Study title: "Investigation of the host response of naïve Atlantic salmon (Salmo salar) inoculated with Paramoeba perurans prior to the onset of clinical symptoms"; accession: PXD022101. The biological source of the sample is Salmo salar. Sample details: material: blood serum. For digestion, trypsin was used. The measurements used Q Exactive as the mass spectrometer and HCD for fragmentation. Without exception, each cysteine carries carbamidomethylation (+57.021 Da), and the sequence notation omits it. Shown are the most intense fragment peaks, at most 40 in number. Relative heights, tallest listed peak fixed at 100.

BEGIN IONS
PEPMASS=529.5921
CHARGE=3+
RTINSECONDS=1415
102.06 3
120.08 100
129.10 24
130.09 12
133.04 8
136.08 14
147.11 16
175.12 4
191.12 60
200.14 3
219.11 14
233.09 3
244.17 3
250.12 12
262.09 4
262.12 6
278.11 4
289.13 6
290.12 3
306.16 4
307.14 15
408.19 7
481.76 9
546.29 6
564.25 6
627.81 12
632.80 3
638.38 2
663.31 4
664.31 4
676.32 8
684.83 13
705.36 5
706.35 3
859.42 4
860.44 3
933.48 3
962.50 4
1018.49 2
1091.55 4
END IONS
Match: AFNYETRPSITCK (99%)
PTMs: only the fixed ones
Chemical formula: C69H107N19O22S
Calculated monoisotopic mass: 1585.7559 Da
Error: -0.9 ppm
Explained intensity: 87%
Bonds covered: 8 of 12
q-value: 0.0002
From protein: Hepatocyte growth factor-like protein isoform X1 (LOC106566001, A0A1S3LE48)
Location: 68-80
Observed mass: 1585.754 Da
Fragment matches:
m/z 147.11: y1+
m/z 307.14: y2+
m/z 408.19: y3+
m/z 705.36: y6+
m/z 481.76: y8++
m/z 1091.55: y9+
m/z 546.29: y9++
m/z 627.81: y10++
m/z 684.83: y11++
m/z 219.11: b2+
m/z 129.10: y1-H2O+
m/z 130.09: y1-NH3+
m/z 289.13: y2-H2O+
m/z 290.12: y2-NH3+
m/z 676.32: y11-NH3++
m/z 191.12: a2+
m/z 250.12: internal-NY-CO
m/z 262.09: internal-TC
m/z 262.12: internal-FN
m/z 278.11: internal-NY
m/z 102.06: Imm-E
m/z 120.08: Imm-F
m/z 133.04: Imm-C(cam)
m/z 136.08: Imm-Y